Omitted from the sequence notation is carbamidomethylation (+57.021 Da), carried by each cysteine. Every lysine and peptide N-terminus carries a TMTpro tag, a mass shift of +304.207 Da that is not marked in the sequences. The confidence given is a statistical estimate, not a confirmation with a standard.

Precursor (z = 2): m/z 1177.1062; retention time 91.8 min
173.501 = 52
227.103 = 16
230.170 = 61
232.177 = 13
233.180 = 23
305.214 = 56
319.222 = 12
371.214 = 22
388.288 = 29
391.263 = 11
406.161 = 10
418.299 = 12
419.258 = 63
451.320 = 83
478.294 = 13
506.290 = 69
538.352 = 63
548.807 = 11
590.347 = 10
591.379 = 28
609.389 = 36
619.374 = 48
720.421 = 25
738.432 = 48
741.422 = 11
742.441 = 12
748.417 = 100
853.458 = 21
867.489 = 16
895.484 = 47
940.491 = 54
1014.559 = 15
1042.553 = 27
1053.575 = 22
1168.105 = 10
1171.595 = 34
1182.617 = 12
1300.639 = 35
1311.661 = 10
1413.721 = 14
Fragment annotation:
748.42 → b4
451.32 → y1
506.29 → b2
419.26 → b1
538.35 → y2
305.21 → whole tag
940.49 → y6
738.43 → y4
619.37 → b3
895.48 → b5
609.39 → y3
1300.64 → b8
1171.60 → b7
591.38 → a3
1042.55 → b6
720.42 → y4-H2O
1053.58 → y7
853.46 → y5
867.49 → a5
1014.56 → a6
1413.72 → b9
478.29 → a2
1182.62 → y8
391.26 → a1
406.16 → internal FEE
1311.66 → y9
1168.11 → precursor-H2O 2+
Potential peptides:
- NSIEFFEEISDEASK, near certain, 99%
Modifications: only the fixed ones; Monoisotopic mass: 2352.1982 Da; Intensity explained: 77%; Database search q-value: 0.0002; Residues the ladder does not order: none

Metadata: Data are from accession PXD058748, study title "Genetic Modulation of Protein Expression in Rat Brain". The sample under study is from Rattus norvegicus. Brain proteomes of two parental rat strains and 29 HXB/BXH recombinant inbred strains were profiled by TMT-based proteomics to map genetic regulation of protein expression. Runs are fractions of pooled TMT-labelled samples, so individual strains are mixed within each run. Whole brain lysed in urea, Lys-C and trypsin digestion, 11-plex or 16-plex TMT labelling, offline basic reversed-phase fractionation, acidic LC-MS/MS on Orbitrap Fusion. Conditions of this sample: material: whole brain. Proteins were digested with trypsin. Spectra from Orbitrap Fusion, fragmentation method HCD.